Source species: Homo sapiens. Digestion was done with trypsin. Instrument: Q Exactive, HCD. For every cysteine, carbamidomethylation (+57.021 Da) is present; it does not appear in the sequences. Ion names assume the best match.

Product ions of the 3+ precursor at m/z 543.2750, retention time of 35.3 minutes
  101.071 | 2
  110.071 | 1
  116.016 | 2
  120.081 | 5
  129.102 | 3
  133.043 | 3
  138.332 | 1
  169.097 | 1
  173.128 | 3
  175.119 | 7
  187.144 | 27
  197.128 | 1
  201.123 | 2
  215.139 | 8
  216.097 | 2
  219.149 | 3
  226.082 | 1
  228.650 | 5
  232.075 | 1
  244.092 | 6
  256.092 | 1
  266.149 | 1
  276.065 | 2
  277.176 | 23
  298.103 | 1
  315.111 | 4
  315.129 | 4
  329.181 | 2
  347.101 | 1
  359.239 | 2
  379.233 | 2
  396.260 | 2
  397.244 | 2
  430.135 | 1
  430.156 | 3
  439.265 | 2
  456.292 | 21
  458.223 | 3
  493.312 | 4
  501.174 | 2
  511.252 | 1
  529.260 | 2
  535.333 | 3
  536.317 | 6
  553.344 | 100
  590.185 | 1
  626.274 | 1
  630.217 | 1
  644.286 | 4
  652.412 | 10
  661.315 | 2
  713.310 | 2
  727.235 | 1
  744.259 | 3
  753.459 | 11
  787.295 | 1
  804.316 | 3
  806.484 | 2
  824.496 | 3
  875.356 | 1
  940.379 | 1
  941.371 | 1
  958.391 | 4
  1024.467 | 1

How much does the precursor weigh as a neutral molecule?
That works out to 1626.803 Da: (m/z − 1.00728) × 3.

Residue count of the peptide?
Number of residues: 15.

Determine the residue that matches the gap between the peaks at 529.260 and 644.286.
Between the peaks lies a gap of 115.026, matching aspartate (D), for which the residue mass is 115.027.

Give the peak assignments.
175.119 -> y1 +R, 359.239 -> y3 +AI, 456.292 -> y4 +P, 228.650 -> y4²⁺, 553.344 -> y5 +P, 277.176 -> y5²⁺, 652.412 -> y6 +V, 753.459 -> y7 +T, 824.496 -> y8 +A, 215.139 -> b2 +TL, 329.181 -> b3 +N, 458.223 -> b4 +E, 529.260 -> b5 +A, 644.286 -> b6 +D, 804.316 -> b7 +C, 875.356 -> b8 +A, 439.265 -> y4-NH3, 536.317 -> y5-NH3, 806.484 -> y8-H2O, 197.128 -> b2-H2O, 511.252 -> b5-H2O, 626.274 -> b6-H2O, 787.295 -> b7-NH3, 958.391 -> b9-H2O, 187.144 -> a2, 169.097 -> PA internal, 173.128 -> TV-CO internal, 201.123 -> TV internal, 216.097 -> NE-CO internal, 226.082 -> NE-H2O internal, 232.075 -> CA internal, 244.092 -> NE internal, 266.149 -> PPA internal, 276.065 -> DC internal, 315.129 -> NEA internal, 347.101 -> ADC internal, 379.233 -> PPAI internal, 430.156 -> NEAD internal, 133.043 -> imm. C(cam)

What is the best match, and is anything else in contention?
* TLNEADCATVPPAIR: 99%